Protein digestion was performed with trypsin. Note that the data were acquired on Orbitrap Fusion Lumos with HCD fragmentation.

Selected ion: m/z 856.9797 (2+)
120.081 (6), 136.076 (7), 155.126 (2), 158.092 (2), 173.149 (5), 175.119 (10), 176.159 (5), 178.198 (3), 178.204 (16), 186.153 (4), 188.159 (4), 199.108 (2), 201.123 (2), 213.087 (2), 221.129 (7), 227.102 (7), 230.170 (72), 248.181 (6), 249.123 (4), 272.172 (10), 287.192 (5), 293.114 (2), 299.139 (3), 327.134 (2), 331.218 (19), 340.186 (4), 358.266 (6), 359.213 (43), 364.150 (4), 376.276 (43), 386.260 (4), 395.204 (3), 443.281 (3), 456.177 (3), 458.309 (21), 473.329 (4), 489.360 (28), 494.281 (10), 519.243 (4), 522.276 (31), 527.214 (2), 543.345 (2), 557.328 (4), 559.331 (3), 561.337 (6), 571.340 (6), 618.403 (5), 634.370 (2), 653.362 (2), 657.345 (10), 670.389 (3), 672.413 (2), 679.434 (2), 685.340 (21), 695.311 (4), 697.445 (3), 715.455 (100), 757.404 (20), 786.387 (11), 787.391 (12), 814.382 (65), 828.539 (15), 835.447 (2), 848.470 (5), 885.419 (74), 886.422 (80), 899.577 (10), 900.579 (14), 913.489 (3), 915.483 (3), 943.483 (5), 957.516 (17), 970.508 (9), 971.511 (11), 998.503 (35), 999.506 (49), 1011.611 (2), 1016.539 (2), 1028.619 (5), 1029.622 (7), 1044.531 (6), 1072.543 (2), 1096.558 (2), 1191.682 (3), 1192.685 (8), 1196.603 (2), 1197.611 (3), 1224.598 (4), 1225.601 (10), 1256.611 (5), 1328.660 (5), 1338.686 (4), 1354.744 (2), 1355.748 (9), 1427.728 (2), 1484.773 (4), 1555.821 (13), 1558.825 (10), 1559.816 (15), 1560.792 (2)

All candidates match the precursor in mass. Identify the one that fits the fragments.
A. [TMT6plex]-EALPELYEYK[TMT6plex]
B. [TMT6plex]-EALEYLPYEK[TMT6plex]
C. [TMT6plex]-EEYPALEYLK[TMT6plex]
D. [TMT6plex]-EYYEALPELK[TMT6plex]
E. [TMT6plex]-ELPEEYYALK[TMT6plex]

Option: D; peptide: [TMT6plex]-EYYEALPELK[TMT6plex]. How many b and y ions does each candidate match? 3 for A, 4 for B, 5 for C, 16 for D and 5 for E.

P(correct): 0.99
Marked peaks: 715.455 y(4), 886.422 b(5) 13C, 885.419 b(5), 230.170 intact tag, 814.382 b(4), 359.213 b(1), 376.276 y(1), 998.503 b(6), 522.276 b(2), 489.360 y(2), 685.340 b(3), 331.218 a(1), 828.539 y(5), 786.387 a(4), 971.511 a(6) 13C, 494.281 a(2), 899.577 y(6), 657.345 a(3), 970.508 a(6), 227.102 int PE, 136.076 Y immonium, 358.266 y(1)-H2O, 848.470 precursor-NH3²⁺, 1028.619 y(7), 618.403 y(3), 364.150 int YEA, 340.186 int LPE, 1224.598 b(8), 1191.682 y(8), 697.445 y(4)-H2O, 456.177 int YYE, 1197.611 a(8) 13C, 299.139 int YY-CO, 527.214 int YYEA, 327.134 int YY, 199.108 int PE-CO, 1196.603 a(8), 1354.744 y(9), 293.114 int YE